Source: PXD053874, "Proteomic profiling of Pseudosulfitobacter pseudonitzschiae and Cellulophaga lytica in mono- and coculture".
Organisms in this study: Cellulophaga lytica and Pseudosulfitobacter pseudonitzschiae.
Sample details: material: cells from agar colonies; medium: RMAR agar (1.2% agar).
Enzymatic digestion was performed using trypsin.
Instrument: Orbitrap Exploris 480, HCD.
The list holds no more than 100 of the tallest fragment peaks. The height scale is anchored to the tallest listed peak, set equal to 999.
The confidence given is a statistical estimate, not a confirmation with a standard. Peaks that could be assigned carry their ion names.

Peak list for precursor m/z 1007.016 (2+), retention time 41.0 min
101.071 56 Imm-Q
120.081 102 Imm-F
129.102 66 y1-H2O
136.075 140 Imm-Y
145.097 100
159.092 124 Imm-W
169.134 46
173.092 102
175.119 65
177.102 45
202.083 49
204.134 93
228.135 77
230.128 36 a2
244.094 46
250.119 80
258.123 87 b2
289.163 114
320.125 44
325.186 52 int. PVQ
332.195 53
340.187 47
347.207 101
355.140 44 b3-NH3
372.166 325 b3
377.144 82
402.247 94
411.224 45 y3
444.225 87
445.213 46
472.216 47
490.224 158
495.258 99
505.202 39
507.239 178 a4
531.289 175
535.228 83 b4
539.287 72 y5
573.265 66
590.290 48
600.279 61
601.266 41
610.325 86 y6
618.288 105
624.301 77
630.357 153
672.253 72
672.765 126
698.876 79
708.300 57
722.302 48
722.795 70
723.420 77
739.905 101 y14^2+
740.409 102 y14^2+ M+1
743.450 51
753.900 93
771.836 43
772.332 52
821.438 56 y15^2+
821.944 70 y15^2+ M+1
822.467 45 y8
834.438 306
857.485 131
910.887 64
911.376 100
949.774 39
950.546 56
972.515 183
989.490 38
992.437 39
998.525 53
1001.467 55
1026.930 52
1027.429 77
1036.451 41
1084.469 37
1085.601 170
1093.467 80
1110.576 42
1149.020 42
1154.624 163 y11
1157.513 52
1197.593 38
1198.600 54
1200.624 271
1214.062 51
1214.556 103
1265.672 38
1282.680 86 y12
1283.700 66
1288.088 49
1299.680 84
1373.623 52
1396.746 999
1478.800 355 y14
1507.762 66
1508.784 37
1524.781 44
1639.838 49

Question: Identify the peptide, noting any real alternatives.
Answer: WANYPVQGFQVLAGATYK
Certainty: confident, 99%
Not ruled out: none close

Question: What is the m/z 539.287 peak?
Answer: m/z 539.287 = y5; the last 5 residues (GATYK), charge 1+.

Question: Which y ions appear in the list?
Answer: y3, y5, y6, y8, y11, y12, y14 and y15.

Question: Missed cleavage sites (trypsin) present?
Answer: Zero missed sites.